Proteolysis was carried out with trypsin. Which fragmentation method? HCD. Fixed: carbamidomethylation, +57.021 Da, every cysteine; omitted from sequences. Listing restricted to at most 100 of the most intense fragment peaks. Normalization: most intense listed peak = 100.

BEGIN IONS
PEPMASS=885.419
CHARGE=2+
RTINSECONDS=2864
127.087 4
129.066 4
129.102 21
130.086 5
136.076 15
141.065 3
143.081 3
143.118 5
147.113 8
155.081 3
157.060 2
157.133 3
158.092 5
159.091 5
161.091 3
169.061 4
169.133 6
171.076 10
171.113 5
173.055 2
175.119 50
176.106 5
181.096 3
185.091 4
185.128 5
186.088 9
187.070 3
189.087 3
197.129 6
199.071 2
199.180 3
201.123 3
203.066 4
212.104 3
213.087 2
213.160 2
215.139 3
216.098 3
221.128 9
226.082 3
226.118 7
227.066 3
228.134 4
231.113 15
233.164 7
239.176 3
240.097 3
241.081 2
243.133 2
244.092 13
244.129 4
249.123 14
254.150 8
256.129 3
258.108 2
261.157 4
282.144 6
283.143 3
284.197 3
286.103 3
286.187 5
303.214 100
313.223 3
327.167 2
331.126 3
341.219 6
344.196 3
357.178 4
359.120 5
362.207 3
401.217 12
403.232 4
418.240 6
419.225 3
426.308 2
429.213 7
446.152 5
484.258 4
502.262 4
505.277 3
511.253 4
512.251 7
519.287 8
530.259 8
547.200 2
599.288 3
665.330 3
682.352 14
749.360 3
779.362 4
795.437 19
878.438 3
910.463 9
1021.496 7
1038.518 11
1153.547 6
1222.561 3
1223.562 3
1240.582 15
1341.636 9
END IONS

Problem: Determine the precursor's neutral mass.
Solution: Using (m/z − 1.00728) × 2, the mass is 1768.823 Da.

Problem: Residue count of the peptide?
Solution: Peptide length = 15 residues.

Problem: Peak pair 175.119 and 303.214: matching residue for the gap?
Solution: The two peaks differ by 128.095; this matches lysine (K), residue mass 128.095.

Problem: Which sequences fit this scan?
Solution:
#1 [Gln->pyro-Glu]-QGLFTSDQDLYTDKR - 99%

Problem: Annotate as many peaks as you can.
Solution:
imm Y	136.076
a2	141.065
GL-CO internal	143.118
y1-NH3	158.092
TS-CO internal	161.091
b2	169.061
TS-H2O internal	171.076
GL internal	171.113
y1	175.119
TS internal	189.087
SD internal	203.066
DQ-CO internal	216.098
FT-CO internal	221.128
FT-H2O internal	231.113
LF-CO internal	233.164
DQ internal	244.092
DK internal	244.129
FT internal	249.123
a3	254.150
LF internal	261.157
b3	282.144
y2-NH3	286.187
y2	303.214
SDQ internal	331.126
LFT-H2O internal	344.196
QDL internal	357.178
DQD internal	359.120
LFT internal	362.207
y3-NH3	401.217
y3	418.240
b4	429.213
SDQD internal	446.152
y4-NH3	502.262
y8-NH3++	511.253
b5-H2O	512.251
y4	519.287
b5	530.259
b6-H2O	599.288
y5-NH3	665.330
y5	682.352
y6	795.437
y7	910.463
y8-NH3	1021.496
y8	1038.518
y9	1153.547
y10-H2O	1222.561
y10-NH3	1223.562
y10	1240.582
y11	1341.636

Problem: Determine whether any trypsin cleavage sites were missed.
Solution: Number missed: 1, directly after K14.